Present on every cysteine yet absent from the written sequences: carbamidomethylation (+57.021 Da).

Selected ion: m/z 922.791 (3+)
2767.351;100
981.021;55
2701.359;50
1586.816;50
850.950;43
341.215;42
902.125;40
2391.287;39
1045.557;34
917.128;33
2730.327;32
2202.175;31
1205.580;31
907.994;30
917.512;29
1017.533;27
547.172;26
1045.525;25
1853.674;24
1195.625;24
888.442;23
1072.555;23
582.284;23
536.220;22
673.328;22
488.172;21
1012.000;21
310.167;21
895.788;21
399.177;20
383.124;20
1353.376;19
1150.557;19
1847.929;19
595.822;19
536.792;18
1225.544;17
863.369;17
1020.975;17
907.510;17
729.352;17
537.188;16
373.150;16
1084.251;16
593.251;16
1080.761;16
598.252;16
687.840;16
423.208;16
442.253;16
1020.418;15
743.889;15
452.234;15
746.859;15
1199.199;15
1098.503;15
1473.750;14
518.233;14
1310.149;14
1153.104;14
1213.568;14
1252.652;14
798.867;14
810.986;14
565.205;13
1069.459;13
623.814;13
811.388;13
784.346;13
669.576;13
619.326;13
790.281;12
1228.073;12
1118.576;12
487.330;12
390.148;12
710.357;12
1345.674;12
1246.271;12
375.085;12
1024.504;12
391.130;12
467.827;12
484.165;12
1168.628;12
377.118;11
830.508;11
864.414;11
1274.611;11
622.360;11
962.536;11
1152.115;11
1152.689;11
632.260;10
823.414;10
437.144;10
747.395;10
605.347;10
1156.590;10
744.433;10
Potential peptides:
  M(+15.99)DNSTIEFLLLQASDGIHHWTPPK | strong, 90%
Modified residues: oxidation on M1
Calculated monoisotopic mass: 2765.3483 Da
Intensity explained: 21%
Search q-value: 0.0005
Protein: Bis(5'-nucleosyl)-tetraphosphatase [asymmetrical] (Nudt2, P56380)
Position in protein: 19-42
Species: Mus musculus
Observed mass: 2765.351 Da
Stretches of unproven order: I6-L10, S14-D15, G16-T21, P22-K24
Peak labels:
- 341.215: y3
- 377.118: b3
- 487.330: internal FLLL
- 536.792: y9++
- 547.172: b5-H2O
- 673.328: y12++
- 747.395: y6-H2O
- 790.281: b7-NH3
- 917.128: parent-NH3+++
- 1072.555: y9
- 1152.115: y20++
- 1195.625: y21++
- 1213.568: b21++
- 1252.652: y22++
- 1274.611: y11
- 1310.149: y23++
- 1345.674: y12
- 1473.750: y13
- 1586.816: y14
- 2202.175: y19

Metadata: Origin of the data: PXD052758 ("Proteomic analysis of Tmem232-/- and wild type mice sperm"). Organism: Mus musculus. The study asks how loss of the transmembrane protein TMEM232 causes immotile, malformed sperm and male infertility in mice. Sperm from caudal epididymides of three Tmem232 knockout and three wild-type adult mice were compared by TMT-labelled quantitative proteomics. Sample details: material: sperm from caudal epididymis; time: 8 weeks old; multiplexed genotypes: Tmem232 knockout and wild type. Proteins were digested with trypsin. Instrument: timsTOF Pro. Fragments with a clear isotope pattern were recalculated as singly charged ions.